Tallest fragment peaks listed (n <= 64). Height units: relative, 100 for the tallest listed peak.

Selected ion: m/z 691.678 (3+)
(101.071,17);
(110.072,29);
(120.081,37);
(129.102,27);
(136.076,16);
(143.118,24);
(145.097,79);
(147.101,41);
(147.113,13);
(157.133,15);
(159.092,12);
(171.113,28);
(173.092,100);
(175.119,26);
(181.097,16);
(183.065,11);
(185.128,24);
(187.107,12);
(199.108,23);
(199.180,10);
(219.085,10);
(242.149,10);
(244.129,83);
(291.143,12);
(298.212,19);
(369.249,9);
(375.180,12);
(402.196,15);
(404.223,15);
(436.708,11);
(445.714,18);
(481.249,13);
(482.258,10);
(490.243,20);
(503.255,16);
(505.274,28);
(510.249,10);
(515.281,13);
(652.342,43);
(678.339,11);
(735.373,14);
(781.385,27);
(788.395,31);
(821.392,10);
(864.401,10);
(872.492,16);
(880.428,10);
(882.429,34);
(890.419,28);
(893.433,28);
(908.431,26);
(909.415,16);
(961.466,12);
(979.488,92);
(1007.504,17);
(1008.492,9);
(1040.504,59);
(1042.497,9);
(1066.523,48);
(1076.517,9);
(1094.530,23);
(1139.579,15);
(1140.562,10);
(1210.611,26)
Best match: MSRPTFTSVSPTEFTSAAR - confident
Chemical formula: C89H141N25O30S
Calculated monoisotopic mass: 2071.9997 Da
Explained intensity: 36%
Bonds covered: 11 of 18
Protein match: adenylate kinase (CHLRE_12g519950v5, A0A2K3D425)
Protein positions: 619-637
Taxon: Chlamydomonas reinhardtii
Observed mass: 2072.012 Da
Explained peaks: F immonium (120.081) | y1 (175.119) | b3 (375.180) | b7-H2O++ (402.196) | y4 (404.223) | b8-H2O++ (445.714) | y9-H2O++ (481.249) | y9++ (490.243) | y5 (505.274) | y6 (652.342) | y7 (781.385) | b7 (821.392) | y8 (882.429) | b8-H2O (890.419) | b8 (908.431) | y9-H2O (961.466) | y9 (979.488) | b9 (1007.504) | y10 (1066.523) | b10-H2O (1076.517) | b10 (1094.530)

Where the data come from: The sample analysed here came from Chlamydomonas reinhardtii. Cilia isolated by pH shock deciliation and sucrose gradient; RIPA lysis, acetone precipitation, reduction/alkylation, trypsin digestion in SDC; nano-LC C18 (EASY-nLC1200) on Q Exactive HF-X, DDA top 20 HCD; label-free quantification. Experimental condition: strain: 21gr (CC-1690, mt+); genotype: wild type; material: cilia. Proteolytic enzyme: trypsin. Fragmentation used: HCD.